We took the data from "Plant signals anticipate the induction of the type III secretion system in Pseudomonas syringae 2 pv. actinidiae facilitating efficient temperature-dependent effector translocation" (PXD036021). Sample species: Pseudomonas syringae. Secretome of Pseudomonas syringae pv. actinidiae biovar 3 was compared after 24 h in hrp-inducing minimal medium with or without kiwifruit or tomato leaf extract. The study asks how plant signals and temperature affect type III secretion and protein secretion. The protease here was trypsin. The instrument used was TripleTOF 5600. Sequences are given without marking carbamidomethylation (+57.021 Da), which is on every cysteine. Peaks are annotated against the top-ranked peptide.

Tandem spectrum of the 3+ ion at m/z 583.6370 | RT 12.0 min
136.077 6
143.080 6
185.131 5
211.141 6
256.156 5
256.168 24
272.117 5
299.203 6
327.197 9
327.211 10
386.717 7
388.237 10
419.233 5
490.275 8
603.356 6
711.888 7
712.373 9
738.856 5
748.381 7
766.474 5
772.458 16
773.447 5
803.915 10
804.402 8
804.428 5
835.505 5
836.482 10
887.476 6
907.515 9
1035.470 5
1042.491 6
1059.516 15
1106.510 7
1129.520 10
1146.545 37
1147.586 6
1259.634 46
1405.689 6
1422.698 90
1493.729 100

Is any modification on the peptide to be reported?
Modifications to report: none.

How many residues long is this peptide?
A total of 16 residues.

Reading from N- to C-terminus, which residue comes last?
It is arginine (R).

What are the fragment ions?
y_3 +VNR (388.237), y_6^2 +IRD (386.717), y_7 +D (887.476), y_9 +GD (1059.516), y_10 +S (1146.545), y_11 +L (1259.634), y_12 +Y (1422.698), y_13 +A (1493.729), y_14^2 +I (803.915), b_2 +AA (143.080), b_3 +I (256.168), b_4 +A (327.197), b_5 +Y (490.275), b_6 +L (603.356), y_9-NH3 (1042.491), y_10-NH3 (1129.520), y_12-NH3 (1405.689), y_13-NH3^2 (738.856), immonium Y (136.077)

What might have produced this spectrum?
AAIAYLSGDDIRDVNR - 0.99